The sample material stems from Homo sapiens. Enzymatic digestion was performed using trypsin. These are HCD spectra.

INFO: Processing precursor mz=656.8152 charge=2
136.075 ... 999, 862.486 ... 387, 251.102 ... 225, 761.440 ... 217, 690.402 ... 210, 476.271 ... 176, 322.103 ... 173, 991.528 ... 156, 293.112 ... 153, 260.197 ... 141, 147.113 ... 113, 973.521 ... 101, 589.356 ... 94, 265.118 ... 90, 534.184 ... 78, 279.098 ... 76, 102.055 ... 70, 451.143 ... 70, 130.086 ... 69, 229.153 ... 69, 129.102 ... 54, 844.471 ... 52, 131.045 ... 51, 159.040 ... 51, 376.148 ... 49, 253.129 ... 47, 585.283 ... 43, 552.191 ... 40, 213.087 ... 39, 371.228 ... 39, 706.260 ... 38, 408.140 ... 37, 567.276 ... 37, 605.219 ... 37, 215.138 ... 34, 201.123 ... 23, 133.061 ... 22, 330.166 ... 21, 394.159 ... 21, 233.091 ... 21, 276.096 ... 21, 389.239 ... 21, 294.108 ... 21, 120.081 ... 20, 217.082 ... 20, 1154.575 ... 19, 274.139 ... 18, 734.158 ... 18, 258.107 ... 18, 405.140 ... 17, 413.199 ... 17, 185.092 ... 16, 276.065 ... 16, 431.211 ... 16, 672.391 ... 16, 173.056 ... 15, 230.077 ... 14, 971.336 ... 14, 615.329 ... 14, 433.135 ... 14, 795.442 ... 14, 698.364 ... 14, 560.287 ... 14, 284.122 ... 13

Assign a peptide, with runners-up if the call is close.
(+43.01)-DYETATLSEIK
Est. probability: 99%

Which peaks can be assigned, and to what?
102.06 [imm E]; 129.10 [y(1)-H2O]; 130.09 [y(1)-NH3]; 131.05 [a(1)]; 136.08 [imm Y]; 147.11 [y(1)]; 159.04 [b(1)]; 201.12 [internal LS]; 215.14 [internal TL]; 217.08 [internal SE]; 260.20 [y(2)]; 265.12 [internal YE-CO]; 274.14 [internal TAT]; 293.11 [internal YE]; 294.11 [a(2)]; 322.10 [b(2)]; 330.17 [internal LSE]; 371.23 [y(3)-H2O]; 376.15 [internal YET-H2O]; 389.24 [y(3)]; 394.16 [internal YET]; 431.21 [internal TLSE]; 433.14 [b(3)-H2O]; 451.14 [b(3)]; 476.27 [y(4)]; 534.18 [b(4)-H2O]; 552.19 [b(4)]; 589.36 [y(5)]; 605.22 [b(5)-H2O]; 672.39 [y(6)-H2O]; 690.40 [y(6)]; 706.26 [b(6)-H2O]; 761.44 [y(7)]; 844.47 [y(8)-H2O]; 862.49 [y(8)]; 973.52 [y(9)-H2O]; 991.53 [y(9)]

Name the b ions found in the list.
b1, b2, b3 and b4.

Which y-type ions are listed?
y1, y2, y3, y4, y5, y6, y7, y8 and y9.